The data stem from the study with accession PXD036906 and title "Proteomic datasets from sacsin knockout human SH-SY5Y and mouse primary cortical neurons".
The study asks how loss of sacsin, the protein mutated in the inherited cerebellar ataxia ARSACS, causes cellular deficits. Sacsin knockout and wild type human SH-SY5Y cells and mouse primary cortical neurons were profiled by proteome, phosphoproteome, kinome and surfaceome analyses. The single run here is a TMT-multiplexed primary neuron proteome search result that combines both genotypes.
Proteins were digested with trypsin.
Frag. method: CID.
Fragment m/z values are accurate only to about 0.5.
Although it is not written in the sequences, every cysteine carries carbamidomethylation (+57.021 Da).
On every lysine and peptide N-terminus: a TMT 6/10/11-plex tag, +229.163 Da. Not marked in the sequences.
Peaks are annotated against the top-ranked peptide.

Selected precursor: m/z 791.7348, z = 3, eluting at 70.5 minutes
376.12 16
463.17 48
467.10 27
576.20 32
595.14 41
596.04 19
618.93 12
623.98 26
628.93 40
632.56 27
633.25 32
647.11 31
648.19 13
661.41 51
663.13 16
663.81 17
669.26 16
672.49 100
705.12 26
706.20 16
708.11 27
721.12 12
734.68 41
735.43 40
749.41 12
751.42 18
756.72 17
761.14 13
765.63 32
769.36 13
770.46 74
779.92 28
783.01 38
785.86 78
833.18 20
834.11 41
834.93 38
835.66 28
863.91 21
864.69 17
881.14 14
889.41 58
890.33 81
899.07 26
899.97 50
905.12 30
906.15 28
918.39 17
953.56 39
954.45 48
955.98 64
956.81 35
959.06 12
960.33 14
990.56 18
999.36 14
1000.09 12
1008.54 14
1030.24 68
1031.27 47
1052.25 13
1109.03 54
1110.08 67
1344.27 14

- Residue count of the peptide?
  19 residues.

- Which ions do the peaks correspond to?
  376.12 → y1 +K
463.17 → y2 +S
576.20 → y3 +L
705.12 → y4 +E
834.11 → y5 +E
905.12 → y6 +A
1052.25 → y7 +F
708.11 → y11^2
751.42 → y12^2 +S
863.91 → y15^2 +PGA
647.11 → b4
1030.24 → b9
633.25 → b11^2 +PH
661.41 → b12^2 +G
734.68 → b13^2 +F
770.46 → b14^2 +A
899.07 → b16^2 +EE
955.98 → b17^2 +L
990.56 → b18-H2O^2
623.98 → y9^2 or b11-H2O^2
672.49 → y10^2 or y18^3
785.86 → prec-H2O^3
648.19 → b4 iso1
1031.27 → b9 iso1

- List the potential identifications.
  EGACPGASAPHGFAEELSK - 0.99

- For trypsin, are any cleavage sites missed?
  Zero.

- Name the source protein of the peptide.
  Plexin-A3 (Plxna3, P70208), residues 521 to 539.

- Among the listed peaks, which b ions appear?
  b4, b9, b11, b12, b13, b14, b16 and b17.

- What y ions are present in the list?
  y1, y2, y3, y4, y5, y6, y7, y11, y12 and y15.